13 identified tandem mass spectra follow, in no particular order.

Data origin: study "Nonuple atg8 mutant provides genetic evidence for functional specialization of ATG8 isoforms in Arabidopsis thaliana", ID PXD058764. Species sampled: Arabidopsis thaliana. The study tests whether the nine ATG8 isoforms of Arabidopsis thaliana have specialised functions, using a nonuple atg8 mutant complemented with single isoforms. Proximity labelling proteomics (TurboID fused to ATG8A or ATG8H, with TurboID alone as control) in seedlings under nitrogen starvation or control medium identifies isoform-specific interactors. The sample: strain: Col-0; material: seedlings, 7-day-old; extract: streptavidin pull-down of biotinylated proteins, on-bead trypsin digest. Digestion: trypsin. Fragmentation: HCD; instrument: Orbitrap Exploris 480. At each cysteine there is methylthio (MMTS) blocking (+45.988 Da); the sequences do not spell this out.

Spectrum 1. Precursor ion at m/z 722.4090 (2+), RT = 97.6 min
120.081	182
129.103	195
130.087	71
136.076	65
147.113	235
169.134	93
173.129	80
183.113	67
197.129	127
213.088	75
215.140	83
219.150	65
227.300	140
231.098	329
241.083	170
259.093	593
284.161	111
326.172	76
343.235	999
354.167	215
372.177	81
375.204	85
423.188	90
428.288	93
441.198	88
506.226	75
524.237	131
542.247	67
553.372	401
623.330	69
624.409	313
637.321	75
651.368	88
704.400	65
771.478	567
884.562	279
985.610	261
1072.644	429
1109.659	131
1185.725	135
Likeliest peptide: EELSTLFAPIPVK 99%
Precursor neutral mass: 1442.803 Da
What each peak is:
147.113  y1
343.235  y3
553.372  y5
624.409  y6
771.478  y7
884.562  y8
985.610  y9
1072.644  y10
1185.725  y11
259.093  b2
372.177  b3
129.103  y1-H2O
130.087  y1-NH3
241.083  b2-H2O
354.167  b3-H2O
441.198  b4-H2O
542.247  b5-H2O
231.098  a2
169.134  PV-CO internal
197.129  PV internal
215.140  TL internal
120.081  F immonium

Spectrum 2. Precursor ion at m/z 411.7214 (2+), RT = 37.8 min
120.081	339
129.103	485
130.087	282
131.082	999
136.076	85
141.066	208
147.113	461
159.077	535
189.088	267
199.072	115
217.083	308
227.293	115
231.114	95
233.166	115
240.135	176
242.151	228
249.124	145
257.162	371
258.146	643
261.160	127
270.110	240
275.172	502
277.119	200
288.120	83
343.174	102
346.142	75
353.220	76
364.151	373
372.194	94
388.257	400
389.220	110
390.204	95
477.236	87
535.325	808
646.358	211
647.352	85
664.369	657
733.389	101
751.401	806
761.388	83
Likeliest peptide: ASEFLQK 99%
Precursor neutral mass: 821.428 Da
What each peak is:
147.113  y1
275.172  y2
388.257  y3
535.325  y4
664.369  y5
751.401  y6
159.077  b2
288.120  b3
129.103  y1-H2O
130.087  y1-NH3
257.162  y2-H2O
258.146  y2-NH3
646.358  y5-H2O
733.389  y6-H2O
141.066  b2-H2O
270.110  b3-H2O
131.082  a2
189.088  SE-CO internal
199.072  SE-H2O internal
217.083  SE internal
233.166  FL-CO internal
242.151  LQ internal
249.124  EF-CO internal
261.160  FL internal
277.119  EF internal
346.142  SEF-H2O internal
364.151  SEF internal
372.194  EFL-H2O internal
389.220  FLQ internal
390.204  EFL internal
477.236  SEFL internal
120.081  F immonium

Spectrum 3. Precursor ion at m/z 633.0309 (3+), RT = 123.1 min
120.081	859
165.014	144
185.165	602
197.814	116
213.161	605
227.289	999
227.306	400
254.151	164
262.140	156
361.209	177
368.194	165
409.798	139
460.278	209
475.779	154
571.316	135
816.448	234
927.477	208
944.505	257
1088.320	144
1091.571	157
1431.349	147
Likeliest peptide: LVIPVGNIFQDLQVVDK 90%
Precursor neutral mass: 1896.071 Da
What each peak is:
262.140  y2
361.209  y3
460.278  y4
816.448  y7
944.505  y8
1091.571  y9
213.161  b2
571.316  y5-NH3
927.477  y8-NH3
185.165  a2
254.151  PVG internal
368.194  PVGN internal
120.081  F immonium

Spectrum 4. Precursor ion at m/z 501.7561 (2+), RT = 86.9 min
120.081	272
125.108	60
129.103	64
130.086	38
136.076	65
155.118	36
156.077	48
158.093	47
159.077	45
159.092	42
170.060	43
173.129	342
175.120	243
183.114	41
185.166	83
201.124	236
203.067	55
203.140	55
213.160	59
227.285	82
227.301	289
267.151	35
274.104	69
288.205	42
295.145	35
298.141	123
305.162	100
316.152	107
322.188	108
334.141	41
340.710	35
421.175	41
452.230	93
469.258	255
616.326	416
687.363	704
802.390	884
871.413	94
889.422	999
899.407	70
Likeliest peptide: LSDAFFFR 99%
Precursor neutral mass: 1001.498 Da
What each peak is:
175.120  y1
322.188  y2
469.258  y3
616.326  y4
687.363  y5
802.390  y6
889.422  y7
201.124  b2
316.152  b3
158.093  y1-NH3
305.162  y2-NH3
452.230  y3-NH3
871.413  y7-H2O
183.114  b2-H2O
298.141  b3-H2O
173.129  a2
203.067  SD internal
267.151  FF-CO internal
274.104  SDA internal
295.145  FF internal
334.141  DAF internal
421.175  SDAF internal
120.081  F immonium

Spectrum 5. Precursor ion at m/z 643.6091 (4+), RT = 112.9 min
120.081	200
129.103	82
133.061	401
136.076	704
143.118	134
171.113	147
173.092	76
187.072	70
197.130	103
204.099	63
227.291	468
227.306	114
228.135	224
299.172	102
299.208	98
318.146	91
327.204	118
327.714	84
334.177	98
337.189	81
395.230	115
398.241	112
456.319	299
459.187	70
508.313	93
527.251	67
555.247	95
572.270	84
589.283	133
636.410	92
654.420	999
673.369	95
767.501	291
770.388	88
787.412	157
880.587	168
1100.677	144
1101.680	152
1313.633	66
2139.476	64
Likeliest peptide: VAGVAFQNLSGAENIGYIIPTPVIK 90%
Precursor neutral mass: 2570.407 Da
What each peak is:
456.319  y4
654.420  y6
327.714  y6++
767.501  y7
880.587  y8
1100.677  y10
171.113  b2
228.135  b3
327.204  b4
398.241  b5
673.369  b7
787.412  b8
129.103  y1-H2O
636.410  y6-H2O
770.388  b8-NH3
143.118  a2
299.208  a4
197.130  PV internal
299.172  AGVA internal
334.177  IGY internal
395.230  PTPV internal
508.313  PTPVI internal
120.081  F immonium
136.076  Y immonium
1101.680  y10 13C

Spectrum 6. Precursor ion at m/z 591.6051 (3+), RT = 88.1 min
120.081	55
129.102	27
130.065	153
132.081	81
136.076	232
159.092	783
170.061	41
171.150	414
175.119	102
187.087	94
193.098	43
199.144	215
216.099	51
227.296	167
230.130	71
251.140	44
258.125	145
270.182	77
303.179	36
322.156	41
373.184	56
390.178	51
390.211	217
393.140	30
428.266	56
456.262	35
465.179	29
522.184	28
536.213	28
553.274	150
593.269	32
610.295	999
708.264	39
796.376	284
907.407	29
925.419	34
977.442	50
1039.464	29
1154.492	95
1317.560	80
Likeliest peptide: VVAWYDNEWGYSQR 99%
Precursor neutral mass: 1771.793 Da
What each peak is:
175.119  y1
303.179  y2
390.211  y3
553.274  y4
610.295  y5
796.376  y6
925.419  y7
1039.464  y8
1154.492  y9
1317.560  y10
199.144  b2
270.182  b3
456.262  b4
977.442  b8
373.184  y3-NH3
593.269  y5-NH3
390.178  y6-NH3++
907.407  y7-H2O
171.150  a2
428.266  a4
216.099  SQ internal
230.130  AW-CO internal
258.125  AW internal
393.140  YDN internal
465.179  WYD internal
522.184  YDNE internal
536.213  AWYD internal
136.076  Y immonium
159.092  W immonium

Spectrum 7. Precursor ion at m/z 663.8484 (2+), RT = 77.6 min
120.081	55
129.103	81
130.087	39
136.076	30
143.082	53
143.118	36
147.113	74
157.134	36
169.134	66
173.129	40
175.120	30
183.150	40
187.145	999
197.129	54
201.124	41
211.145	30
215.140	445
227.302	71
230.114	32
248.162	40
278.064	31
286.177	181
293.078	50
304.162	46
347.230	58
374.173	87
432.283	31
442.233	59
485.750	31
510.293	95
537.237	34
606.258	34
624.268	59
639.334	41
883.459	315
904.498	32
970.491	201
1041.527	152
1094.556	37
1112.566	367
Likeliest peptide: TLAASPFEYSIK 99%
Precursor neutral mass: 1325.682 Da
What each peak is:
147.113  y1
347.230  y3
510.293  y4
639.334  y5
883.459  y7
442.233  y7++
970.491  y8
485.750  y8++
1041.527  y9
1112.566  y10
215.140  b2
286.177  b3
129.103  y1-H2O
130.087  y1-NH3
1094.556  y10-H2O
197.129  b2-H2O
187.145  a2
143.082  AA internal
173.129  SI-CO internal
201.124  SI internal
230.114  AAS internal
374.173  PFE internal
537.237  PFEY internal
624.268  PFEYS internal
120.081  F immonium
136.076  Y immonium

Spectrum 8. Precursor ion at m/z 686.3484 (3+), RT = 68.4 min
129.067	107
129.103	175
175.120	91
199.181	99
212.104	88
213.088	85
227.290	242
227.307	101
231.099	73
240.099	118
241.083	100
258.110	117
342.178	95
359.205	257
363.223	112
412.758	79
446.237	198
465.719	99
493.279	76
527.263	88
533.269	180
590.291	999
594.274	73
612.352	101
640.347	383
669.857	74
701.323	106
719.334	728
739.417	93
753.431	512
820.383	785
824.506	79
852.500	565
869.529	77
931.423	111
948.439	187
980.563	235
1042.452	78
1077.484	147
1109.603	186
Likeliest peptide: LLEHFLVQEQTEGSSPSR 99%
Precursor neutral mass: 2056.023 Da
What each peak is:
175.120  y1
359.205  y3
446.237  y4
533.269  y5
590.291  y6
719.334  y7
820.383  y8
948.439  y9
1077.484  y10
493.279  b4
640.347  b5
753.431  b6
852.500  b7
980.563  b8
1109.603  b9
669.857  b11++
342.178  y3-NH3
701.323  y7-H2O
931.423  y9-NH3
465.719  y9-H2O++
594.274  y11-H2O++
199.181  a2
612.352  a5
824.506  a7
213.088  TE-H2O internal
231.099  TE internal
240.099  QE-H2O internal
258.110  QE internal
527.263  LEHF internal

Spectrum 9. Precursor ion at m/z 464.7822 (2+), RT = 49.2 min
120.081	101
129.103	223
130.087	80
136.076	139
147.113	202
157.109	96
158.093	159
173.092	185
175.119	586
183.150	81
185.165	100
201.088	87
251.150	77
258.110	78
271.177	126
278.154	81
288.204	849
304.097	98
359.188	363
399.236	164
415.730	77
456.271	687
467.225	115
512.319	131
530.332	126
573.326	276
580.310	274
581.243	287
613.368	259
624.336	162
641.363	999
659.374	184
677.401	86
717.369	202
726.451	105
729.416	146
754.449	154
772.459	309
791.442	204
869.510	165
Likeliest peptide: RLEIELR 99%
Precursor neutral mass: 927.550 Da
What each peak is:
175.119  y1
288.204  y2
530.332  y4
659.374  y5
772.459  y6
399.236  b3
512.319  b4
641.363  b5
754.449  b6
157.109  y1-H2O
158.093  y1-NH3
271.177  y2-NH3
624.336  b5-NH3
613.368  a5
726.451  a6
456.271  precursor-NH3++

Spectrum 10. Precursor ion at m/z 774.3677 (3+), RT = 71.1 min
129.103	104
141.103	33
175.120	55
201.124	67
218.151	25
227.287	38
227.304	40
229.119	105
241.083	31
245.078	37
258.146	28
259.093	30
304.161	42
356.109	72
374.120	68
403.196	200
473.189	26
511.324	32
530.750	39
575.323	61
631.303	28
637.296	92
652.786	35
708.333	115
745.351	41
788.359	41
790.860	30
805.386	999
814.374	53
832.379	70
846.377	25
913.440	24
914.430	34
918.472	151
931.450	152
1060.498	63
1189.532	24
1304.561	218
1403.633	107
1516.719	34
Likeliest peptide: KVNSSDNSVEEDVIPAGFEER 99%
Precursor neutral mass: 2320.081 Da
What each peak is:
175.120  y1
304.161  y2
637.296  y5
708.333  y6
805.386  y7
403.196  y7++
918.472  y8
631.303  b6
745.351  b7
832.379  b8
931.450  b9
1060.498  b10
530.750  b10++
1189.532  b11
1304.561  b12
652.786  b12++
1403.633  b13
1516.719  b14
788.359  y7-NH3
814.374  b8-H2O
913.440  b9-H2O
914.430  b9-NH3
201.124  VE-CO internal
229.119  VE internal
241.083  EE-H2O internal
245.078  ED internal
259.093  EE internal
356.109  EED-H2O internal
374.120  EED internal
473.189  VEED internal

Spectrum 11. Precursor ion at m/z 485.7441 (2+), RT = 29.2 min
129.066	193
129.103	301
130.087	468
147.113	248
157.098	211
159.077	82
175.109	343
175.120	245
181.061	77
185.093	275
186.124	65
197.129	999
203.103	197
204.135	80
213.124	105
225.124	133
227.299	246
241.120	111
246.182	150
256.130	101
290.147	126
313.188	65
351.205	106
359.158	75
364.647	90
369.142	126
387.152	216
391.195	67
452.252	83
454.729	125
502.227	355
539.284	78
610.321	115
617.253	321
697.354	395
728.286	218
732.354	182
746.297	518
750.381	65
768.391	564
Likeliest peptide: TTASASTGFK 99%
Precursor neutral mass: 969.474 Da
What each peak is:
147.113  y1
351.205  y3
452.252  y4
539.284  y5
610.321  y6
697.354  y7
768.391  y8
203.103  b2
129.103  y1-H2O
130.087  y1-NH3
750.381  y8-H2O
185.093  b2-H2O
256.130  b3-H2O
175.109  a2

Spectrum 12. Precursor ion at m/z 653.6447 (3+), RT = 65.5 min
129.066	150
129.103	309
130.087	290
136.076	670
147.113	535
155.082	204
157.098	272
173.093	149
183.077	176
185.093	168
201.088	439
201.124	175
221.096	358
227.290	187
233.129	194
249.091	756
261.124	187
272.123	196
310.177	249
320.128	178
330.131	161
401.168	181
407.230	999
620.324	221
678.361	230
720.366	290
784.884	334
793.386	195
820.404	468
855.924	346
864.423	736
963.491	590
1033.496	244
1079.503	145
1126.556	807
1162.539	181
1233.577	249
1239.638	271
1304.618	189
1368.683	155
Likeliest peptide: M[+15.9949]TAAEAEIYVADRDPYK 99%
Precursor neutral mass: 1957.912 Da
What each peak is:
147.113  y1
310.177  y2
407.230  y3
678.361  y5
793.386  y6
864.423  y7
963.491  y8
1126.556  y9
1239.638  y10
620.324  y10++
1368.683  y11
720.366  y12++
784.884  y13++
820.404  y14++
855.924  y15++
249.091  b2
320.128  b3
129.103  y1-H2O
130.087  y1-NH3
185.093  b2-CH4SO
221.096  a2
155.082  TA-H2O internal
173.093  TA internal
183.077  AE-H2O internal
201.088  AE internal
233.129  PY-CO internal
261.124  PY internal
272.123  AAE internal
330.131  EAE internal
401.168  AEAE internal
136.076  Y immonium

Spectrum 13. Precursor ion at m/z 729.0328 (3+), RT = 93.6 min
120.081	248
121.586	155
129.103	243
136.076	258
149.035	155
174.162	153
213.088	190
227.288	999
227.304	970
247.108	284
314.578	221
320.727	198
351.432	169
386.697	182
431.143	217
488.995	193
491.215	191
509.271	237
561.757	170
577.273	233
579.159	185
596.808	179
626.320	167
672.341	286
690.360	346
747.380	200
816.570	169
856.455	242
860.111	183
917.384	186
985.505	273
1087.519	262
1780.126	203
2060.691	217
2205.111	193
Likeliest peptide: ERYQIGPDQIEALYQYAK 90%
Protein's organism: Arabidopsis thaliana | Precursor neutral mass: 2184.077 Da
What each peak is:
509.271  y4
672.341  y5
856.455  y7
985.505  y8
577.273  b4
690.360  b5
747.380  b6
1087.519  b9
129.103  y1-H2O
136.076  Y immonium